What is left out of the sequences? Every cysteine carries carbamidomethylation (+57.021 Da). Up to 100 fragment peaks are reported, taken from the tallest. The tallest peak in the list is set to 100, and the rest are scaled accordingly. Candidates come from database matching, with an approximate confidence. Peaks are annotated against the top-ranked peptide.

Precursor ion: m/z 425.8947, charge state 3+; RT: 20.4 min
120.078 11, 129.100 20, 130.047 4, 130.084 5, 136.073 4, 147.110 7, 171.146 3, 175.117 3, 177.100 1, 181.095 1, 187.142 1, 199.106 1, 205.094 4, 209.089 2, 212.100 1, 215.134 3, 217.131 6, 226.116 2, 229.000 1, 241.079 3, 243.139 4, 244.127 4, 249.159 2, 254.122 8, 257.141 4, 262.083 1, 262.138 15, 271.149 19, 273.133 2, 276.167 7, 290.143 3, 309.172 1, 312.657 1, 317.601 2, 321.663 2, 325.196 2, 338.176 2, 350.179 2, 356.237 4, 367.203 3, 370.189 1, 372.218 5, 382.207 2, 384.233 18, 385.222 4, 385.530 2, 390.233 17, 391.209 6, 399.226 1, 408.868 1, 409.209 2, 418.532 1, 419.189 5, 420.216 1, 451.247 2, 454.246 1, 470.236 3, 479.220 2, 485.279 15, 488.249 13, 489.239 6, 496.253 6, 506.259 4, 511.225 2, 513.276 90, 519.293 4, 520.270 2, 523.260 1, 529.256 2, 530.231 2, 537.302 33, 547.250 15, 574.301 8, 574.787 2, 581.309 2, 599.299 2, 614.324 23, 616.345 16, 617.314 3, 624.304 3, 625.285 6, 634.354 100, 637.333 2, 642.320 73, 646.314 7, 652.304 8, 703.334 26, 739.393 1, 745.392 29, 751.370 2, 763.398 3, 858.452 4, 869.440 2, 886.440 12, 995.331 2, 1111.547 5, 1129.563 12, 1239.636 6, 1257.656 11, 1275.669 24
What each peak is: imm. F at 120.08 | y1+ at 147.11 | y2-H2O+ at 244.13 | b2-NH3+ at 254.12 | b4++ at 257.14 | y2+ at 262.14 | b2+ at 271.15 | int FK at 276.17 | y5-NH3++ at 309.17 | b5-H2O++ at 312.66 | b5++ at 321.66 | a3+ at 356.24 | b3-NH3+ at 367.20 | b6++ at 370.19 | y3-H2O+ at 372.22 | y6++ at 382.21 | b3+ at 384.23 | y3+ at 390.23 | p-NH3+++ at 420.22 | a4+ at 485.28 | int PFKD at 488.25 | b4-NH3+ at 496.25 | b4+ at 513.28 | y4-H2O+ at 519.29 | y4-NH3+ at 520.27 | y4+ at 537.30 | y9++ at 581.31 | a5+ at 614.32 | y5-H2O+ at 616.35 | b5-H2O+ at 624.30 | b5-NH3+ at 625.29 | y5+ at 634.35 | b5+ at 642.32 | y6-H2O+ at 745.39 | y6+ at 763.40 | b7+ at 886.44 | b9-H2O+ at 1111.55 | b9+ at 1129.56 | p+ at 1275.67
Best hit: NRLEEPFKDK
Reliability: 0.99
Mods: none; Elemental formula: C56H90N16O18; Calculated mass: 1274.6619 Da; Precursor mass error: +0.3 ppm; Bond coverage: 9 of 9; Protein: SD17909p (Cnx99A, Q86P47); Location: 303-312; Protein's organism: Drosophila melanogaster; Neutral mass: 1274.662 Da; Residues the ladder does not order: none

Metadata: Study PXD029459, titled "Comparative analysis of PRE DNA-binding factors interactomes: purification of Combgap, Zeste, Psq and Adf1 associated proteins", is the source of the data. The material is from Drosophila melanogaster. Affinity purification coupled to mass spectrometry was used to identify proteins associated with four Polycomb Response Element DNA-binding factors (Combgap, Psq, Zeste and Adf1) in Drosophila. Nuclear extracts from S2 cells were immunoprecipitated with polyclonal antibodies against each factor or with non-immune rabbit IgG as a control, each in triplicate. Recorded for this sample: strain: S2 cells; material: nuclear extract; extract: immunoprecipitation eluate. Digestion of the proteins employed trypsin. The mass spectrometer used for acquisition was Orbitrap Fusion Lumos.